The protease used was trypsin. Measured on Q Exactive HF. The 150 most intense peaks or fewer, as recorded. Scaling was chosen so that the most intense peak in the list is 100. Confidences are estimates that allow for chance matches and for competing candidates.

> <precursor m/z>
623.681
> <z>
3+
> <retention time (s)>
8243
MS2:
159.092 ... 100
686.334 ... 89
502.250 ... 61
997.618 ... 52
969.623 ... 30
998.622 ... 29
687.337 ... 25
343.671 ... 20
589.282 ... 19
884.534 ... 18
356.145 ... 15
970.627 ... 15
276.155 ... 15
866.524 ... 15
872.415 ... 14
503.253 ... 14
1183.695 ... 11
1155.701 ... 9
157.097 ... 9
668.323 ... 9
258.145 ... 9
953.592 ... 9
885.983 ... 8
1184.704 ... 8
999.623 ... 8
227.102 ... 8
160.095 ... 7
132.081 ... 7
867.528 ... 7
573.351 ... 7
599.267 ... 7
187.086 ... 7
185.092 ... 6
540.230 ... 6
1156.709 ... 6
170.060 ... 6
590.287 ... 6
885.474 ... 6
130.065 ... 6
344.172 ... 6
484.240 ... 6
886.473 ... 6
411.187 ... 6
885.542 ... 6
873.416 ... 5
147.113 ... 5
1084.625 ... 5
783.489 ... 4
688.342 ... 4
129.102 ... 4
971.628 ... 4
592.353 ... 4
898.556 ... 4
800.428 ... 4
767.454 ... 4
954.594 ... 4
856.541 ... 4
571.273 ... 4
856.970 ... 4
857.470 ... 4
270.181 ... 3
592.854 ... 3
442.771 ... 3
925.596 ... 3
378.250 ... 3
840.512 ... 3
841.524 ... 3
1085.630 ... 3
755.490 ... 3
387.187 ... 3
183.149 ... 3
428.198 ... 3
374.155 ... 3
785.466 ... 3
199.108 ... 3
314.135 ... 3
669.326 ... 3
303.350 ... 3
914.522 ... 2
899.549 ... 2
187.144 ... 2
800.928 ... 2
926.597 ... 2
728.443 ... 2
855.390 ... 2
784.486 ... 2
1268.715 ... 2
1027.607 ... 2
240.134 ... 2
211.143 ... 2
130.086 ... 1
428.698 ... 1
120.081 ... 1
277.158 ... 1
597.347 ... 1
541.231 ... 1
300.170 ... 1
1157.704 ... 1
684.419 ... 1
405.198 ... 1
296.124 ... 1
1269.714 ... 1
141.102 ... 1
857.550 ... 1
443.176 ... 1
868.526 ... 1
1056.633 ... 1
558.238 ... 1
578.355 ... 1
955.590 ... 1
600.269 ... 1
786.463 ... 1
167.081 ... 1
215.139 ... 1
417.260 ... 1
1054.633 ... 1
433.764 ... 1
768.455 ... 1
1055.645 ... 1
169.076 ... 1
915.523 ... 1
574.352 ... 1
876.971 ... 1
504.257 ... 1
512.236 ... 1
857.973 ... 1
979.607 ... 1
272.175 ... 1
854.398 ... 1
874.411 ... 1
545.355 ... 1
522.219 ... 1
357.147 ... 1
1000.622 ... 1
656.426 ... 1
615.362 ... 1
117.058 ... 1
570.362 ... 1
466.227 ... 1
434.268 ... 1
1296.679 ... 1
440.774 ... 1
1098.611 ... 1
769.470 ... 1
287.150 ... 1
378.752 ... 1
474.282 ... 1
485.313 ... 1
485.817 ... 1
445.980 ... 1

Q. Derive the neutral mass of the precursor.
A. 1868.021 Da = 3 × (m/z − 1.00728).

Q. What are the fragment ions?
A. 147.113 (y1 +K), 276.155 (y2 +E), 405.198 (y3 +E), 502.250 (y4 +P), 589.282 (y5 +S), 686.334 (y6 +P), 343.671 (y6^2), 872.415 (y7 +W), 1296.679 (y11), 800.428 (y13^2 +FR), 856.970 (y14^2 +L), 885.474 (y15^2 +G), 157.097 (b2 +VG), 270.181 (b3 +L), 573.351 (b5 +FR), 783.489 (b7 +PI), 884.534 (b8 +T), 442.771 (b8^2), 997.618 (b9 +L), 1183.695 (b10 +W), 592.353 (b10^2), 130.086 (y1-NH3), 258.145 (y2-H2O), 387.187 (y3-H2O), 484.240 (y4-H2O), 571.273 (y5-H2O), 668.323 (y6-H2O), 854.398 (y7-H2O), 855.390 (y7-NH3), 428.198 (y7-NH3^2), 876.971 (y15-NH3^2), 866.524 (b8-H2O), 433.764 (b8-H2O^2), 979.607 (b9-H2O), 129.102 (a2), 545.355 (a5), 755.490 (a7), 856.541 (a8), 969.623 (a9), 1155.701 (a10), 167.081 (int. PS-H2O), 183.149 (int. PI-CO), 185.092 (int. PS), 187.144 (int. IT-CO), 199.108 (int. PE-CO), 211.143 (int. PI), 215.139 (int. IT), 227.102 (int. PE), 272.175 (int. LW-CO), 296.124 (int. SPE-H2O), 300.170 (int. LW), 314.135 (int. SPE), 356.145 (int. PEE), 411.187 (int. PSPE), 417.260 (int. LFR), 443.176 (int. SPEE), 474.282 (int. GLFR), 540.230 (int. PSPEE), 120.081 (immonium F), 159.092 (immonium W), 160.095 (immonium W 13C), 277.158 (y2 13C), 344.172 (y6^2 13C), 357.147 (int. PEE 13C), 428.698 (y7-NH3^2 13C), 434.268 (b8-H2O^2 13C), 503.253 (y4 13C), 504.257 (y4 13C2), 541.231 (int. PSPEE 13C), 574.352 (b5 13C), 590.287 (y5 13C), 592.854 (b10^2 13C), 669.326 (y6-H2O 13C), 687.337 (y6 13C), 688.342 (y6 13C2), 784.486 (b7 13C), 800.928 (y13^2 13C), 857.470 (y14^2 13C), 857.550 (a8 13C), 857.973 (y14^2 13C2), 867.528 (b8-H2O 13C), 868.526 (b8-H2O 13C2), 873.416 (y7 13C), 885.542 (b8 13C), 885.983 (y15^2 13C), 970.627 (a9 13C), 971.628 (a9 13C2), 998.622 (b9 13C), 999.623 (b9 13C2), 1000.622 (b9 13C3), 1156.709 (a10 13C), 1157.704 (a10 13C2), 1184.704 (b10 13C)

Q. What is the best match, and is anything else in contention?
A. VGLFRPITLWPSPEEK, probability 0.99

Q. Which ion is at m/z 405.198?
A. The signal at m/z 405.198 corresponds to y3, namely the last 3 residues (EEK), charge 1+.

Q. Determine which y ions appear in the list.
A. y1, y2, y3, y4, y5, y6, y7, y11, y13, y14 and y15.

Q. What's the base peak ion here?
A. The peak at m/z 159.092 is the ion immonium W, which here means the immonium ion of tryptophan.